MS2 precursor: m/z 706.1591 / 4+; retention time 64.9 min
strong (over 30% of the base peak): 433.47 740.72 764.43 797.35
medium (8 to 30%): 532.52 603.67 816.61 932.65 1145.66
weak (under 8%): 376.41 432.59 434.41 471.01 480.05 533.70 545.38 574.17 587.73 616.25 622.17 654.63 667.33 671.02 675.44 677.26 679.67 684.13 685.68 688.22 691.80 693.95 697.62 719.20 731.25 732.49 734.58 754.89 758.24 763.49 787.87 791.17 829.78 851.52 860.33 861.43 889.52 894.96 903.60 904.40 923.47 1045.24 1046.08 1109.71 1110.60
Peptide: [TMT6plex]-K[TMT6plex]FSK[TMT6plex]EEPVSSGPEEAVGK[TMT6plex] (99%)
Mods: a TMT 6/10/11-plex tag on the N-terminus, a TMT 6/10/11-plex tag on K1, a TMT 6/10/11-plex tag on K4 and a TMT 6/10/11-plex tag on K18
Chemical formula: C115[13C]16H213N25[15N]4O38
Monoisotopic mass: 2820.6044 Da
Intensity explained: 80%
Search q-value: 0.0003
Precursor neutral mass: 2820.607 Da
Ion assignments:
m/z 376.41: y1
m/z 433.47: y2
m/z 532.52: y3
m/z 603.67: y4
m/z 480.05: y7++
m/z 758.24: y13++
m/z 734.58: b2
m/z 719.20: b6++
m/z 904.40: b10++
m/z 932.65: b11++
m/z 740.72: b14+++
m/z 1145.66: b15++
m/z 764.43: b15+++
m/z 797.35: b16+++
m/z 816.61: b17+++
m/z 434.41: y2 13C
m/z 533.70: y3 13C

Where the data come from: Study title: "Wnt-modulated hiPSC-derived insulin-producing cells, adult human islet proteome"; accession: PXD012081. The sample comes from Homo sapiens. Conditions of this sample: run type: fraction series; material: hiPSC-derived pancreatic endocrine cells and adult pancreatic islets (mixed in TMT pool); extract: basic pH reversed-phase peptide fraction. Protein cleavage by trypsin. Note that the data were acquired on Orbitrap Fusion with CID fragmentation. Fragment masses are of low resolution, good to about 0.5 m/z.